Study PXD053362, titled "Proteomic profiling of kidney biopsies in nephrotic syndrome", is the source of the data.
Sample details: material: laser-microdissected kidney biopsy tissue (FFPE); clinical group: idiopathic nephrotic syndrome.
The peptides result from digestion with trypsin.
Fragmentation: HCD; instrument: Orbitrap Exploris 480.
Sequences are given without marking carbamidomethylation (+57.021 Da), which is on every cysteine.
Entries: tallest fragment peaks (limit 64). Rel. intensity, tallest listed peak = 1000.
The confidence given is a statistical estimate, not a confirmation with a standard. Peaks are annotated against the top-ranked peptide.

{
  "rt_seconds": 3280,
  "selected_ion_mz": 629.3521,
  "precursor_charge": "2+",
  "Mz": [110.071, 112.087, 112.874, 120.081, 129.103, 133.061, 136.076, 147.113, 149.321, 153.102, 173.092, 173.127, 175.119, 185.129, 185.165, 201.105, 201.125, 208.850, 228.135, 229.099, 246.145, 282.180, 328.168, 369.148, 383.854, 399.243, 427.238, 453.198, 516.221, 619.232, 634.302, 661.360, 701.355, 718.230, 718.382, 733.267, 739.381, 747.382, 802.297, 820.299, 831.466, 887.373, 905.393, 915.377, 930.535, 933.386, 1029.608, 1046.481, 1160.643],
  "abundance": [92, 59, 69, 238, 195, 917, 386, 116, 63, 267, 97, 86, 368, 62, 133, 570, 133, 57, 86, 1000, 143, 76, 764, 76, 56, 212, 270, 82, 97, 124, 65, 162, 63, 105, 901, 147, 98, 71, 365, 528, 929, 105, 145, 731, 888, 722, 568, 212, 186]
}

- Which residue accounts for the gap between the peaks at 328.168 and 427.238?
  gap=99.070; residue=valine (V); residue mass=99.068

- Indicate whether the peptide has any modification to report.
  No, nothing to report.

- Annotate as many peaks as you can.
  y(1) +R 175.119, y(6) 661.360, y(7) +G 718.382, y(8) +L 831.466, y(9) +V 930.535, y(10) +V 1029.608, y(11) +M 1160.643, b(2) +PM 229.099, b(3) +V 328.168, b(4) +V 427.238, y(7)-NH3 701.355, a(2) 201.105, a(4) 399.243, int. AL 185.129, R-NH3 immonium 112.087

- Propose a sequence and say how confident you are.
  PMVVLGSSALQR
Probability: 99%
Runners-up: none

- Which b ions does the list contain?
  b2, b3 and b4.